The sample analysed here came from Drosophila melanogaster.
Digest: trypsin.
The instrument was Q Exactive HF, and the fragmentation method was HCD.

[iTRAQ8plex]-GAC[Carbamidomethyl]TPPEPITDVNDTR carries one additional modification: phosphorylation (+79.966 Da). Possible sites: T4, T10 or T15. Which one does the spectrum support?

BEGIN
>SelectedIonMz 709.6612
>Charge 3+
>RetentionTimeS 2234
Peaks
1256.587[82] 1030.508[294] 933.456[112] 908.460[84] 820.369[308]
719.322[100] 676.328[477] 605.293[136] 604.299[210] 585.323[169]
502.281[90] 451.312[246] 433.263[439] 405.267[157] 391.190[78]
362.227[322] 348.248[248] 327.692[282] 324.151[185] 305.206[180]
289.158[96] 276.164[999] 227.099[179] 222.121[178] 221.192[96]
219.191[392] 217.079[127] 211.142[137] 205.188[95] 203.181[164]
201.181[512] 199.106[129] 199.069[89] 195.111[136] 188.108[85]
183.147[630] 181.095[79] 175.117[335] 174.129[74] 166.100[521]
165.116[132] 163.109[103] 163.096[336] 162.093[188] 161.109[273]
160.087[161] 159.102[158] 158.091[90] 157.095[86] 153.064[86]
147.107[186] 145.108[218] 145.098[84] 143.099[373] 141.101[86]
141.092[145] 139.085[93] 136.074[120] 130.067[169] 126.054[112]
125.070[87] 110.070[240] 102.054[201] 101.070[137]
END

Localization to T4 is in line with y7 at 820.369, y8 at 933.456 and y9 at 1030.508; localization to T10 is not. There is a fit between y2 at 276.164, y7 at 820.369 and y9 at 1030.508 and T4, and none between y2 at 276.164, y7 at 820.369 and y9 at 1030.508 and T15. The modification resides on T4; written in full, [iTRAQ8plex]-GAC[Carbamidomethyl]T[Phospho]PPEPITDVNDTR.

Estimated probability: 99%
Identified fragments:
y1	175.117
y2	276.164
y3	391.190
y5	604.299
y6	719.322
y7	820.369
y8	933.456
y9	1030.508
y11	1256.587
b1	362.227
b2	433.263
y1-NH3	158.091
b4-H3PO4	676.328
a2	405.267
int. PPE	324.151
E immonium	102.054